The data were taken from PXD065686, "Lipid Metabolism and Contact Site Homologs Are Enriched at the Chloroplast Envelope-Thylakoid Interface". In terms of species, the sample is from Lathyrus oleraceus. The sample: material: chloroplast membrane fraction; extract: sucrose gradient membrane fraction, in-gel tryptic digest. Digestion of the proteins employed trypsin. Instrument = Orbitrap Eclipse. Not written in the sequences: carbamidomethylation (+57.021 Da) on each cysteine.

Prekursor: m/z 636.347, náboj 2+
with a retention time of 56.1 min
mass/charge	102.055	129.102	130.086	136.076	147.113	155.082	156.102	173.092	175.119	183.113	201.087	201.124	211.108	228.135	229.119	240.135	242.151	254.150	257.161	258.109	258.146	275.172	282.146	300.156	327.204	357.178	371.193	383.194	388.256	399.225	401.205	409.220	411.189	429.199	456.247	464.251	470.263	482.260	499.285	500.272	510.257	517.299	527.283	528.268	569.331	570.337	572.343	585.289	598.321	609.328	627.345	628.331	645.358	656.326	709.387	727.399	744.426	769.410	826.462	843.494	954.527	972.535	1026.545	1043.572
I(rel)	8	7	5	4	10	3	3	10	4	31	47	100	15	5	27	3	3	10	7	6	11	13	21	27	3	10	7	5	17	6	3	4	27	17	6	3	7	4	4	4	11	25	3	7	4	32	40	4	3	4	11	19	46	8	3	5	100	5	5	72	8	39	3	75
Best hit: EVAEVVQELQK, very strong, 99%
PTMs: none
Theoretical neutral mass: 1270.6769 Da
Explained intensity: 82%
Species: Pisum sativum
Assignments:
a1 102.055
y1-H2O 129.102
y1-NH3 130.086
y1 147.113
int AE-CO 173.092
int AE 201.087
a2 201.124
b2-H2O 211.108
int VQ 228.135
b2 229.119
int LQ 242.151
y2-H2O 257.161
int QE 258.109
y2-NH3 258.146
y2 275.172
b3-H2O 282.146
b3 300.156
int VVQ 327.204
int VQE 357.178
int QEL 371.193
y3 388.256
int VAEV 399.225
a4 401.205
b4-H2O 411.189
b4 429.199
int EVVQ 456.247
int VQEL 470.263
y4-H2O 499.285
y4-NH3 500.272
b5-H2O 510.257
y4 517.299
b5 528.268
b6-H2O 609.328
y5-NH3 628.331
y5 645.358
y6-NH3 727.399
y6 744.426
y7-NH3 826.462
y7 843.494
y8-H2O 954.527
y8 972.535
y9-NH3 1026.545
y9 1043.572